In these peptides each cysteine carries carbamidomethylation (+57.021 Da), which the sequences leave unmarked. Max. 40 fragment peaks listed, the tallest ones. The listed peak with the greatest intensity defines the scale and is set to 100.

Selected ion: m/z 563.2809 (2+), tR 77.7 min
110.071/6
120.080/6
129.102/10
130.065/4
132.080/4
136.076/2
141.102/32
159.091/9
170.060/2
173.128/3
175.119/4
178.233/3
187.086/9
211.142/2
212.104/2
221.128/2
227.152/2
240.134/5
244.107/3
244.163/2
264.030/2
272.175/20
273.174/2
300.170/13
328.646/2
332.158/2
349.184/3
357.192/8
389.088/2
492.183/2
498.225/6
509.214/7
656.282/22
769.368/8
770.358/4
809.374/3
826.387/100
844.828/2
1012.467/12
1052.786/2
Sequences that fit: {"LWGLFCSSR": "almost certain"}
Formula: C51H76N14O13S | Theoretical neutral mass: 1124.5437 Da | Bonds covered: 7 of 8 | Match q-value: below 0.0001 | Source protein: Solute carrier family 12 member 5 (Slc12a5, Q91V14) | Protein positions: 340-348 | Order not shown by the fragments: none
Peak labels: 175.119 is y1 +R | 349.184 is y3 +SS | 509.214 is y4 +C | 656.282 is y5 +F | 328.646 is y5++ | 769.368 is y6 +L | 826.387 is y7 +G | 1012.467 is y8 +W | 300.170 is b2 +LW | 357.192 is b3 +G | 332.158 is y3-NH3 | 492.183 is y4-NH3 | 498.225 is y8-NH3++ | 272.175 is a2 | 244.107 is internal-WG | 120.080 is imm(F) | 159.091 is imm(W)

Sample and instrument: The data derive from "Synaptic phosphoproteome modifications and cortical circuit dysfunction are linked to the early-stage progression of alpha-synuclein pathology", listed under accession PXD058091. Sampled organism(s): Mus musculus. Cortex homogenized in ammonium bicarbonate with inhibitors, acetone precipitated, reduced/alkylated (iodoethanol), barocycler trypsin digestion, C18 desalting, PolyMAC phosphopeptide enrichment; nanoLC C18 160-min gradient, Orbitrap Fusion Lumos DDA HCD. The sample: strain: C57; material: sensorimotor cortex homogenate; treatment: alpha-synuclein preformed fibrils; time: 3 months post-injection; extract: phosphopeptide enrichment (PolyMAC). Protease: trypsin. Note that the data were acquired on Orbitrap Fusion Lumos with HCD fragmentation.